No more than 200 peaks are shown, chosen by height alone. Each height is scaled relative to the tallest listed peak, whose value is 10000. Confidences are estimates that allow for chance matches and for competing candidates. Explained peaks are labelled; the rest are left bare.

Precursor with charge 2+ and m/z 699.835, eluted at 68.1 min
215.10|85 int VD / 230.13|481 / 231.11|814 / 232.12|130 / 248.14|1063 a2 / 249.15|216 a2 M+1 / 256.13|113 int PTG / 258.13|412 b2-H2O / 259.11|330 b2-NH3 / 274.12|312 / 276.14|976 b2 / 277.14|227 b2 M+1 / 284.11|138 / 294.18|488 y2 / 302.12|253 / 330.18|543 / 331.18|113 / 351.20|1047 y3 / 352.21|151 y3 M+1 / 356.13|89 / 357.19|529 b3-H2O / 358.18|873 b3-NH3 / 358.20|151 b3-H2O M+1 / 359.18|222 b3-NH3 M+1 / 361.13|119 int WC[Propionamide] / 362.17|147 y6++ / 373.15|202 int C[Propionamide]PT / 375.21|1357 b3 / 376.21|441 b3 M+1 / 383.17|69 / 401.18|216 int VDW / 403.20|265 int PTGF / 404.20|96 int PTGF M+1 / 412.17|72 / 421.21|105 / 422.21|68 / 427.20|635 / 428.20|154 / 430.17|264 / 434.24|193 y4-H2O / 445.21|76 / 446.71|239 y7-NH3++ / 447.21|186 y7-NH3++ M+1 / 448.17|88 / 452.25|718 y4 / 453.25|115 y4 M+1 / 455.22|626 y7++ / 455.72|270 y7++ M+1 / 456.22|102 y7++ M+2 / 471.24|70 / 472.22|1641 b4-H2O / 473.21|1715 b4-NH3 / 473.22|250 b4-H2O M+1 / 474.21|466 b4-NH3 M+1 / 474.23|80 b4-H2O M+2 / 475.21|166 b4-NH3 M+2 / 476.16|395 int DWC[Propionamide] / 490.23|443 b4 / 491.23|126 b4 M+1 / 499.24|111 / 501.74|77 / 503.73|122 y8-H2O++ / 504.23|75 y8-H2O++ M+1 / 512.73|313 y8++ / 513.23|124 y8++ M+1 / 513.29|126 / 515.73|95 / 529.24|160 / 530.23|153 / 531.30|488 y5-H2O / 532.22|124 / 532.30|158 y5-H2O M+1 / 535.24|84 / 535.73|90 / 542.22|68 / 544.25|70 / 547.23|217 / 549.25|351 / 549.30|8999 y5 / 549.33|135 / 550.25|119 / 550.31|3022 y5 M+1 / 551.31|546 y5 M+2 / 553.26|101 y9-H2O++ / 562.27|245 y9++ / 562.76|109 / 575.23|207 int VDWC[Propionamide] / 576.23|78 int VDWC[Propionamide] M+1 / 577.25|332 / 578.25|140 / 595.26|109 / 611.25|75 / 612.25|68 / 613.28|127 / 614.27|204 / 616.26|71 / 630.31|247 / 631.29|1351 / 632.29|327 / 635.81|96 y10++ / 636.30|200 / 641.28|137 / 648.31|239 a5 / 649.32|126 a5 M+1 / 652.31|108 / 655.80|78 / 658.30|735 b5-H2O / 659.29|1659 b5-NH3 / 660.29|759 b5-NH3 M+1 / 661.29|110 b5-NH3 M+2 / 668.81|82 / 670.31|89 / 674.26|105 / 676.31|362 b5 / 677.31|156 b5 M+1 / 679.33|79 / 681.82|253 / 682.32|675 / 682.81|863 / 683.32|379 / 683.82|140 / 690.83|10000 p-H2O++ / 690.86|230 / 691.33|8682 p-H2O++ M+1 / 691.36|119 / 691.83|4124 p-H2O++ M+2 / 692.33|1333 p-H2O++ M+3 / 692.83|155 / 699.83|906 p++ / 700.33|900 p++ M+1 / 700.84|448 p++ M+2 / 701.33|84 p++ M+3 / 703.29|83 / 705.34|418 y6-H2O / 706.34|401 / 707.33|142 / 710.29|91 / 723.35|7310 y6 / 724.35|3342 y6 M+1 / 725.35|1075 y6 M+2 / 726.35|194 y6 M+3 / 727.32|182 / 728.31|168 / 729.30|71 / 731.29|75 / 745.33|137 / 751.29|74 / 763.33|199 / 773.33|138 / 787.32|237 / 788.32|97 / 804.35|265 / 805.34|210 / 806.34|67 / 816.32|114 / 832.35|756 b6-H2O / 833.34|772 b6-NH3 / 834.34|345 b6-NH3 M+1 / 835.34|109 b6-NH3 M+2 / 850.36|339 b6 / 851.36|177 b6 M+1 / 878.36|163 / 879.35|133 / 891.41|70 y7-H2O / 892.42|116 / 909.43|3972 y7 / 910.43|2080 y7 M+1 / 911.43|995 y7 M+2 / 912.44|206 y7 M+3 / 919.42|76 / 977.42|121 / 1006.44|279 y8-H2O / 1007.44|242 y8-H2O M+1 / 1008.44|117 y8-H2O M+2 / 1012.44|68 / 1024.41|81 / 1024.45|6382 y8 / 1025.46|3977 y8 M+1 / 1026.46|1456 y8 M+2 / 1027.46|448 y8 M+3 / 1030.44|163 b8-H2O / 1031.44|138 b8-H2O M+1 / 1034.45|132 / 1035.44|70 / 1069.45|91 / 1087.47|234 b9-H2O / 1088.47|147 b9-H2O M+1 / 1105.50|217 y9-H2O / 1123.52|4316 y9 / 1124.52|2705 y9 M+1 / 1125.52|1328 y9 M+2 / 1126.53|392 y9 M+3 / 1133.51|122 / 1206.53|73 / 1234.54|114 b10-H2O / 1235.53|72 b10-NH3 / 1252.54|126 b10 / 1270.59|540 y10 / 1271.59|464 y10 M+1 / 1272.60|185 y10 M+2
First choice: QFVDWC[Propionamide]PTGFK - secure
Calculated mass: 1397.6438 Da
Backbone bonds with an ion: 10 of 10
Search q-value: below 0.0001
Neutral mass: 1397.655 Da
Peptide ends: one end was not made by the enzyme
Order taken from the database: none

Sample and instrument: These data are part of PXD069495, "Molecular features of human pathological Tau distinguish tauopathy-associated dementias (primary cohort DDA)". Species: Homo sapiens. The sample: material: cerebral cortex; clinical group: chronic traumatic encephalopathy; extract: sarkosyl-insoluble fraction. Cleavage enzyme: trypsin. The data come from timsTOF Pro.